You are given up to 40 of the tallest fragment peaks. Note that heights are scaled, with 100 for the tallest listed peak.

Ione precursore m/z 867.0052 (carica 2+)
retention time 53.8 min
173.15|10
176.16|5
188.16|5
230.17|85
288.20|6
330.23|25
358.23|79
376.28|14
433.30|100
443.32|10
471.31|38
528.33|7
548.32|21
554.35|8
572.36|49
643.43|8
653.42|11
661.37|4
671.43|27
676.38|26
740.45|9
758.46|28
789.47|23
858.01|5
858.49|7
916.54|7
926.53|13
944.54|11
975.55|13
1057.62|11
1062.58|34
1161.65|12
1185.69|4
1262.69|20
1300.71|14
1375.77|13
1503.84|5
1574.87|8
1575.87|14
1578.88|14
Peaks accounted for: {"y(1)": 376.28, "y(2)": 433.30, "y(3)": 548.32, "y(4)": 676.38, "y(5)": 789.47, "y(6)": 975.55, "y(7)": 1062.58, "y(8)": 1161.65, "y(9)": 1262.69, "y(10)": 1375.77, "b(1)": 358.23, "b(2)": 471.31, "b(3)": 572.36, "b(4)": 671.43, "b(5)": 758.46, "b(6)": 944.54, "b(7)": 1057.62, "b(8)": 1185.69, "b(9)": 1300.71, "b(3)-H2O": 554.35, "b(4)-H2O": 653.42, "b(5)-H2O": 740.45, "b(6)-H2O": 926.53, "a(1)": 330.23, "a(2)": 443.32, "a(4)": 643.43, "a(6)": 916.54, "prec-H2O++": 858.01, "prec-NH3++": 858.49, "intact tag": 230.17}
Best match: [+229.1629]-QITVSWLQDGK[+229.1629] [very high, 99%]
Mass error: +1.9 ppm; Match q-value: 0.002; Order not shown by the fragments: none

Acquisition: Organism of origin: Rattus norvegicus. Thermal proteome profiling is applied to tissues from animals dosed with the histone deacetylase inhibitor panobinostat, and to whole blood, to map proteome-wide thermal stability and organ-specific target and off-target engagement. Samples heated across a temperature range are multiplexed with TMT10 labels, so each run holds several temperature points. Digestion enzyme: trypsin. MS instrument: Q Exactive | fragmentation: HCD.